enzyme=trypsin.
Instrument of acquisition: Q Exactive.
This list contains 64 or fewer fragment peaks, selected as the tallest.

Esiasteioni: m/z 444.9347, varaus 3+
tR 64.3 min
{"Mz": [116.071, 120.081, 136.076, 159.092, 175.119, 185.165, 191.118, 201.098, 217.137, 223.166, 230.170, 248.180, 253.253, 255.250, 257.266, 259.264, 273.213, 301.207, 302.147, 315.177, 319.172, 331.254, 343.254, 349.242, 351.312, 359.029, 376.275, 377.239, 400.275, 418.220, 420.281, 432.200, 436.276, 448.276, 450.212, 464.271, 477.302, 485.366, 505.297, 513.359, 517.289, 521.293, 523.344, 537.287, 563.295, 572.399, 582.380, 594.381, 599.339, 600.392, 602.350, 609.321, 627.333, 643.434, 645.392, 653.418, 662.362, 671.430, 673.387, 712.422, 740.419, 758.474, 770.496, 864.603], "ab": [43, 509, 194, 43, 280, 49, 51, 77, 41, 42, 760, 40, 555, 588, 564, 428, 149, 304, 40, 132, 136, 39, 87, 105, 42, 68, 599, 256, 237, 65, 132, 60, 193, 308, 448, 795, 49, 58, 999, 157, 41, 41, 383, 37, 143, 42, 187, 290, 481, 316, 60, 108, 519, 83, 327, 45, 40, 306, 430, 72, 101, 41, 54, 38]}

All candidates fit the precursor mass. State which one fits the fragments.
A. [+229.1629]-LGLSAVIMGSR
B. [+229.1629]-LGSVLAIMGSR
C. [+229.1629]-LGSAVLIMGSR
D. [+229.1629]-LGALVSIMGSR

Chosen: A ([+229.1629]-LGLSAVIMGSR). For the b and y ions, the match counts are 11 for A, 7 for B, 7 for C and 7 for D.

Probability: 99%
Fragment assignments:
175.119 → y1
230.170 → intact tag
302.147 → y3-NH3
319.172 → y3
343.254 → b1
400.275 → b2
432.200 → y4-H2O
450.212 → y4
485.366 → a3
513.359 → b3
563.295 → y5
572.399 → a4
582.380 → b4-H2O
600.392 → b4
643.434 → a5
653.418 → b5-H2O
662.362 → y6
671.430 → b5
770.496 → b6